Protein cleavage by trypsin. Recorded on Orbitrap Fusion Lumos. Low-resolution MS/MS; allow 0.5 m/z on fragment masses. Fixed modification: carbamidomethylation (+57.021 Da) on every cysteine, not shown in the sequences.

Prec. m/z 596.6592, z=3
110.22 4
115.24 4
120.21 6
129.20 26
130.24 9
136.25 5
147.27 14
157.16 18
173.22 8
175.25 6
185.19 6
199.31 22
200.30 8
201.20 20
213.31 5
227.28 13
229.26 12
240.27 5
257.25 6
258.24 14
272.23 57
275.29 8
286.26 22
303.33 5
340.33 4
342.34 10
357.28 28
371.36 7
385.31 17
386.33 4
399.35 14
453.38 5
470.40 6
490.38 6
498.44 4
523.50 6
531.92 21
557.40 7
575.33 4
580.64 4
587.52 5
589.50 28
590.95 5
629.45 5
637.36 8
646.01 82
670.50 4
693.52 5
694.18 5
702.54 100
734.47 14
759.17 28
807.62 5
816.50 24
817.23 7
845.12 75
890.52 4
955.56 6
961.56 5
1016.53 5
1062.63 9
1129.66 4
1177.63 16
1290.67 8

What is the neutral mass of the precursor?
The neutral mass is 1786.956 Da, from (m/z − 1.00728) × 3.

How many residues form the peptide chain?
Number of residues: 16.

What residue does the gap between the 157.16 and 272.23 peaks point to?
The spacing of 115.07 matches aspartate (D), whose residue mass is 115.03.

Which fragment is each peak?
  120.21 F immonium
  129.20 a2 or y1-H2O
  147.27 y1
  157.16 b2
  257.25 y2-H2O
  258.24 y2-NH3
  272.23 b3
  275.29 y2
  357.28 a4
  385.31 b4
  470.40 a5
  490.38 y4
  498.44 b5
  531.92 y9²⁺
  589.50 y10²⁺
  637.36 y5
  646.01 y11²⁺
  702.54 y12²⁺
  734.47 y6
  759.17 y13²⁺
  807.62 y14-H2O²⁺
  816.50 y14²⁺
  845.12 y15²⁺
  890.52 y7
  961.56 y8
  1062.63 y9
  1177.63 y10
  1290.67 y11

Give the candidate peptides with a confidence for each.
VGDIIIDTARPFSQQK - 99%

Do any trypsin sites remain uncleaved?
No, none.